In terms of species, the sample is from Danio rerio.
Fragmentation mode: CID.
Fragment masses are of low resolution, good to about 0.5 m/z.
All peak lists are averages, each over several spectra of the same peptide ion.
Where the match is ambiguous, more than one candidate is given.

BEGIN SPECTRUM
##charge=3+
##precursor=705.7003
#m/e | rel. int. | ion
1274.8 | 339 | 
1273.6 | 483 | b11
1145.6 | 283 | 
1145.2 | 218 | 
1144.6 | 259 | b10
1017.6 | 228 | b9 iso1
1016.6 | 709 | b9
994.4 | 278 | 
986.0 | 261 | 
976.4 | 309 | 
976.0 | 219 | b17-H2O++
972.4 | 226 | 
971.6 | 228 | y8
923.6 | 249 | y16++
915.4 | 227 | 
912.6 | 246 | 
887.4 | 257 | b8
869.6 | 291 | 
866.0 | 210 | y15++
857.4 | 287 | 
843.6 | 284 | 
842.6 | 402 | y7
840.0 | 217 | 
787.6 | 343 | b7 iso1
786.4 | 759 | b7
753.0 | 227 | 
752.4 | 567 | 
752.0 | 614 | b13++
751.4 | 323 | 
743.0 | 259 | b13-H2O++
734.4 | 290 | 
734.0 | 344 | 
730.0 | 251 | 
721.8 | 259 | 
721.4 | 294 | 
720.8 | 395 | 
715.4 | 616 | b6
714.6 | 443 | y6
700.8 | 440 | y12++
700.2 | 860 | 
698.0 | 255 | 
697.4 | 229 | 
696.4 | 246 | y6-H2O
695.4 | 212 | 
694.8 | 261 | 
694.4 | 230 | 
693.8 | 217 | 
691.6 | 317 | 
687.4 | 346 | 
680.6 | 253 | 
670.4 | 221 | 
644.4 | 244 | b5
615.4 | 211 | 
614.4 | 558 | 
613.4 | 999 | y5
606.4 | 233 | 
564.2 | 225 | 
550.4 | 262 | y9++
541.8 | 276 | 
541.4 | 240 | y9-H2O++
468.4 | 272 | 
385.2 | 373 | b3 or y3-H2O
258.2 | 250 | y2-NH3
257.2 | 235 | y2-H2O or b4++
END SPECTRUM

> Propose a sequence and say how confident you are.
* IRDQMAATEQEKTPLQQK (99%)

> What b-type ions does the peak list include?
b5, b6, b7, b8, b9, b10, b11 and b13.

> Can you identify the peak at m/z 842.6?
The m/z 842.6 peak is y7, meaning the last 7 residues (KTPLQQK), charge 1+.